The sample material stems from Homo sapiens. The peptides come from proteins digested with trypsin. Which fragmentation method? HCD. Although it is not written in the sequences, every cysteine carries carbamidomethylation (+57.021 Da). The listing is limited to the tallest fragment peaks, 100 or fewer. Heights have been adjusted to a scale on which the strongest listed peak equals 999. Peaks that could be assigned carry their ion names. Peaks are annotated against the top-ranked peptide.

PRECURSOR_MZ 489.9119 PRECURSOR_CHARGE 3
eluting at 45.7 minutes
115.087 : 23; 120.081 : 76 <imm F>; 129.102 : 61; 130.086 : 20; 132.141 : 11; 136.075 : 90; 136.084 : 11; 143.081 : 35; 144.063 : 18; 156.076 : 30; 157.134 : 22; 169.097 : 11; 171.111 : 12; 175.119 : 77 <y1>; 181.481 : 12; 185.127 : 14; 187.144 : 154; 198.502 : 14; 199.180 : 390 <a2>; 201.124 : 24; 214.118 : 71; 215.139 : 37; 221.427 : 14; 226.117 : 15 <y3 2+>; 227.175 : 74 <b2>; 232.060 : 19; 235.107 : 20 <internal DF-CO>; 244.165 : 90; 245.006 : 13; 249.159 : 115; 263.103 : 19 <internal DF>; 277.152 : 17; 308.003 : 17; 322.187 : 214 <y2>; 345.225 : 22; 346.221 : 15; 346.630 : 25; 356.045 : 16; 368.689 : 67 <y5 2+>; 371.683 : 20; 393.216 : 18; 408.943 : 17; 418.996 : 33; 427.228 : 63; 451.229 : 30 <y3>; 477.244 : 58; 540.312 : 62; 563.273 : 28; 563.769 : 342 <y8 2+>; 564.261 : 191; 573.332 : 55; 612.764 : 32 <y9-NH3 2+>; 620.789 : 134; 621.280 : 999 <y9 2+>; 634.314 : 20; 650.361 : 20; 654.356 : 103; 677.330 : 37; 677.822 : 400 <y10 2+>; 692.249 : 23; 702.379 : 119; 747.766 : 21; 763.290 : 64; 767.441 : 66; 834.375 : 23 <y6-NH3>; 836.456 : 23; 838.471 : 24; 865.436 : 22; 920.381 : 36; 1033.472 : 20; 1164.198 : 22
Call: LLDFQN[Deamidated]REEFR
Reliability: probable, 95%
Other contenders: n/a
PTMs: deamidation on N6 | Calculated mass: 1466.7154 Da | Precursor error: -1.0 ppm | Cleavages seen: 7 of 10 | Protein: DEP domain-containing protein 7 (DEPDC7, Q96QD5) | Protein's organism: Homo sapiens | Neutral mass: 1466.714 Da
Apparently also in the isolation window: AAALNLSALH (2+), giving b2 143.081, y1 156.076, b3 214.118, y4 427.228, y5 540.312, y6 654.356, y7 767.441, y8 838.471